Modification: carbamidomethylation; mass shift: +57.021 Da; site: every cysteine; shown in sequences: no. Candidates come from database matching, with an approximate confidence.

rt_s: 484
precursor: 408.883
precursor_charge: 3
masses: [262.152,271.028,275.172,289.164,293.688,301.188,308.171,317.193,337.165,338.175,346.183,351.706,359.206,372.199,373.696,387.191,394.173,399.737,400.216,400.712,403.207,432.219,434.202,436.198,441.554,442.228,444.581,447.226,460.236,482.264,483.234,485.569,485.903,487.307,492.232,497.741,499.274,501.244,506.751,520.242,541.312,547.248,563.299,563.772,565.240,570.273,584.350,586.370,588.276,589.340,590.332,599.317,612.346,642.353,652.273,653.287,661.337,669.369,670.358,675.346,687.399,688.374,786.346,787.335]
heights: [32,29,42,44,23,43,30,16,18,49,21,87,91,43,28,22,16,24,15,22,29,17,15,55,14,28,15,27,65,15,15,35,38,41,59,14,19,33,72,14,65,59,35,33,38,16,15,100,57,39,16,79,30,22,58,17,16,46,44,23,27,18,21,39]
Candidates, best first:
1. IKPVSHEGSDR - unlikely, 25%
Observed mass: 1223.627 Da
Fragment matches: y7^2 394.173, precursor-NH3^3 403.207, y4 434.202, y9-H2O^2 483.234, y9^2 492.232, y7 787.335

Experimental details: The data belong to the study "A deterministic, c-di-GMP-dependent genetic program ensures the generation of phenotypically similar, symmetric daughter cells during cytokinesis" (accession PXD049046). Sample origin: Myxococcus xanthus. Recorded for this sample: material: cells; treatment: biotin 100 µM and cephalexin 35 µg/ml; time: 4 h; medium: 1% CTT liquid medium; extract: streptavidin enrichment of biotinylated proteins, on-bead tryptic digest. The digest was prepared with trypsin. These are HCD spectra acquired on Orbitrap Exploris 480.